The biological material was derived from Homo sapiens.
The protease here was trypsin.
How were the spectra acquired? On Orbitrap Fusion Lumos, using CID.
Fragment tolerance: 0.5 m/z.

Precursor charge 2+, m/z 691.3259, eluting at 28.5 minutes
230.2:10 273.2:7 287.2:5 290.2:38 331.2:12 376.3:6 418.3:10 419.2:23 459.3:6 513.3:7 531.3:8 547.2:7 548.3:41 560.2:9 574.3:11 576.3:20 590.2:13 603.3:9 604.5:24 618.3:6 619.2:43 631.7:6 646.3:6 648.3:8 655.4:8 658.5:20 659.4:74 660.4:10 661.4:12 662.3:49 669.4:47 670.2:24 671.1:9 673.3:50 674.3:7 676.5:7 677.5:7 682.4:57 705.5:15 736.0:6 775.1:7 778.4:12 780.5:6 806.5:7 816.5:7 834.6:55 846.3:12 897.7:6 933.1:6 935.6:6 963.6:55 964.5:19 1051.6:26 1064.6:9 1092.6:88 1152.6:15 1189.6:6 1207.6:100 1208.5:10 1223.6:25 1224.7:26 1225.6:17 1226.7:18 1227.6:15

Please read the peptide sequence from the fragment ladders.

Precursor neutral mass is 1380.637 Da (m/z 691.3259, charge state 2+).

Beginning at water plus a proton (19.018), read the y ions from the C-terminus:
y2 290.2: +271.2 = a gap consistent with D + R
y3 419.2: +129.0 = E
y4 548.3: +129.1 = E
y6 778.4: +230.1 = a gap consistent with D + D, or E + T, or M + V
y7 964.5: +186.1 = W
y8 1051.6: +87.1 = S
Remainder from the last y ion to MH+: 330.0 = T with the terminal +229.16

b-ion series, N-terminus onward, starting at 1.007 (a proton):
b1 331.2: +330.2 = T with the terminal +229.16
b2 418.3: +87.1 = S
b3 604.5: +186.2 = W
b4 705.5: +101.0 = T
b5 834.6: +129.1 = E
b6 963.6: +129.0 = E
b7 1092.6: +129.0 = E
b8 1207.6: +115.0 = D
MH+ minus water minus the last b ion: 156.0 = R

This spectrum was matched to [TMT6plex]-TSWTEEEDR, which has a computed mass of 1380.636 Da.

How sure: 99%
Peak labels: y2-NH3 = 273.2; y2 = 290.2; b1 = 331.2; b2 = 418.3; y3 = 419.2; y4-NH3 = 531.3; y4 = 548.3; a3 = 576.3; b3 = 604.5; p-H2O^2 = 682.4; b4 = 705.5; y6 = 778.4; a5 = 806.5; b5-H2O = 816.5; b5 = 834.6; a6 = 935.6; b6 = 963.6; y7 = 964.5; y8 = 1051.6; a7 = 1064.6; b7 = 1092.6; b8-H2O = 1189.6; b8 = 1207.6; b8 iso1 = 1208.5